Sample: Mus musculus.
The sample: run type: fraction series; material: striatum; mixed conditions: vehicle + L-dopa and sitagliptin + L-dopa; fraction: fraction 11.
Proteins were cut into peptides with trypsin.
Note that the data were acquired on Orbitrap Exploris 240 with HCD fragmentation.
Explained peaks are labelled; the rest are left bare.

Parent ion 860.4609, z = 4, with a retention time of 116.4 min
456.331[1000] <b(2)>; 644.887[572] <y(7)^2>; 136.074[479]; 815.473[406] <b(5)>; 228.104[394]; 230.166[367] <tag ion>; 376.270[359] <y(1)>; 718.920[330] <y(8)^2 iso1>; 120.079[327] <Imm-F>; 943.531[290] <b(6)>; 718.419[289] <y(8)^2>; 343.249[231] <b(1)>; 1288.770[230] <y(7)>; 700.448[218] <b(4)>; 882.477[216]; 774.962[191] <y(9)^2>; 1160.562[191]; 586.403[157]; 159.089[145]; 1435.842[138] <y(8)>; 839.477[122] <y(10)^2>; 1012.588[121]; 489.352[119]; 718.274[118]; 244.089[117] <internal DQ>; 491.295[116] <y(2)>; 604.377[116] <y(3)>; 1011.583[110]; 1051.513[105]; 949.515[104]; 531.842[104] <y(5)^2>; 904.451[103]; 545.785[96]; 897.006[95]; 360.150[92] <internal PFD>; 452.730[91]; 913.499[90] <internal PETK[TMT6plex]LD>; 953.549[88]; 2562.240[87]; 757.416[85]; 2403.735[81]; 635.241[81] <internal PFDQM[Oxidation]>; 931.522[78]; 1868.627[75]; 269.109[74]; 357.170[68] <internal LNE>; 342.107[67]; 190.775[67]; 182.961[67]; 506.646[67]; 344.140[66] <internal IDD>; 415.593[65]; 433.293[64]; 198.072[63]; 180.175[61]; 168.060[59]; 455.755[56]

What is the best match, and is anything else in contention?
{"[TMT6plex]-IIPFDQM[Oxidation]TIDDLNEIFPETK[TMT6plex]LDK[TMT6plex]": "99%"}

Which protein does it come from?
ATP synthase peripheral stalk subunit d, mitochondrial (Atp5pd, Q9DCX2), residues 125 to 147.

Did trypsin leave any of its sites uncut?
The sequence shows 1: after K20.